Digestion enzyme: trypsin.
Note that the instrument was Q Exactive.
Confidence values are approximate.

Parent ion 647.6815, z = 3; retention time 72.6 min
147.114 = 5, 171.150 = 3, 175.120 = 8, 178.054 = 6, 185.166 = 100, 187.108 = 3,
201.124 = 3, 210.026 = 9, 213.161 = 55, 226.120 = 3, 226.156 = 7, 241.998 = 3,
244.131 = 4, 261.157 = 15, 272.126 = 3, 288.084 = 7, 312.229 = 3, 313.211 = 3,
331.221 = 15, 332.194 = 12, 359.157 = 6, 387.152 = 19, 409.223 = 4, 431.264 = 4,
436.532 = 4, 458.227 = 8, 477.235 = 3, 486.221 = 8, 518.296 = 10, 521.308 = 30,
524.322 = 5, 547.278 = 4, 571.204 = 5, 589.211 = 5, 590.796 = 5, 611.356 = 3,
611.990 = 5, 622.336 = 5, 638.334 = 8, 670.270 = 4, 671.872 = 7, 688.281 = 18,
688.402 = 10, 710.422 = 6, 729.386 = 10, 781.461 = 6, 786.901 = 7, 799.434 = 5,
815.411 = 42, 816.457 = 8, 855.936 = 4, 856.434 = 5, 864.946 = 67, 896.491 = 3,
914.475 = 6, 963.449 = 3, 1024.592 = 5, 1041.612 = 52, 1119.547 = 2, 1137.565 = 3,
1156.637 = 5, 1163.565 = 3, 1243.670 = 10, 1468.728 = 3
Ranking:
* LVVGDDVSDPKQGISVANK 99%
Modified residues: none; Elemental formula: C83H141N23O30; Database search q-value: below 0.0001; Order not shown by the fragments: P10-K11, G13-I14
Explained peaks: {"y1": 147.114, "a2": 185.166, "VS internal": 187.108, "IS internal": 201.124, "b2": 213.161, "PK internal": 226.156, "y2-NH3": 244.131, "y2": 261.157, "VGD internal": 272.126, "GDD internal": 288.084, "b3": 312.229, "y3": 332.194, "VGDD internal": 387.152, "y4": 431.264, "y5": 518.296, "y10++": 521.308, "PKQGI internal": 524.322, "PKQGIS internal": 611.356, "y12++": 622.336, "y13++": 671.872, "y7": 688.402, "y14++": 729.386, "y15++": 786.901, "y8-NH3": 799.434, "y16++": 815.411, "y8": 816.457, "y17-H2O++": 855.936, "y17-NH3++": 856.434, "y17++": 864.946, "y18++": 914.475, "y10-NH3": 1024.592, "y10": 1041.612, "y11": 1156.637, "y12": 1243.670}